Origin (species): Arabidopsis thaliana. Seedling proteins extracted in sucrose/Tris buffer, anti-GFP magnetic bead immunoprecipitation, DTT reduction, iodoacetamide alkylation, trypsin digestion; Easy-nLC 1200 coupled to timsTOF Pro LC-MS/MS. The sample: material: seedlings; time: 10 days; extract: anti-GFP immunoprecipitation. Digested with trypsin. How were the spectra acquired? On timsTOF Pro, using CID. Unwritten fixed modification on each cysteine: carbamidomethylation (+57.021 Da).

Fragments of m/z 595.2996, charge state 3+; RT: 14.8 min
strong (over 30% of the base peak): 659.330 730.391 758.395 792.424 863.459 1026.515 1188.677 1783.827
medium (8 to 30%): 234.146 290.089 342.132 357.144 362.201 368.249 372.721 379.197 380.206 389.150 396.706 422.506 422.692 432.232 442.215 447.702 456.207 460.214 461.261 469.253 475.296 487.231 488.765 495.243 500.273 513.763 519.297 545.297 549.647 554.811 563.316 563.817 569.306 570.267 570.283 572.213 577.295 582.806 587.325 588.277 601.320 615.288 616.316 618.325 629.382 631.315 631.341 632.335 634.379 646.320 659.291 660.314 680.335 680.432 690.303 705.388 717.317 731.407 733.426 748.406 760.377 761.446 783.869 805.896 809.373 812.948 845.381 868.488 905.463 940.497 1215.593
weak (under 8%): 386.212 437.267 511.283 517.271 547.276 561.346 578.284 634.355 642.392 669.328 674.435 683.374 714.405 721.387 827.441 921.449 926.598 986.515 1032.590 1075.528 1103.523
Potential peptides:
  RSGDATAVYASTEKAEK: strong, 90%
PTMs: none
Elemental formula: C74H122N22O29
Error: +1.2 ppm
Share of listed intensity explained: 34%
Bonds covered: 8 of 16
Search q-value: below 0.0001
Precursor neutral mass: 1782.877 Da
Stretches of unproven order: R1-A5, T12-E13, K14-K17
Fragment assignments: {"396.706": "y7^2+", "432.232": "y8^2+", "475.296": "y4", "487.231": "b5", "513.763": "y9^2+", "570.267": "b6-H2O", "588.277": "b6", "659.330": "b7", "705.388": "y6", "730.391": "a8", "758.395": "b8", "792.424": "y7", "805.896": "y16-NH3^2+", "863.459": "y8", "921.449": "b9", "1026.515": "y9"}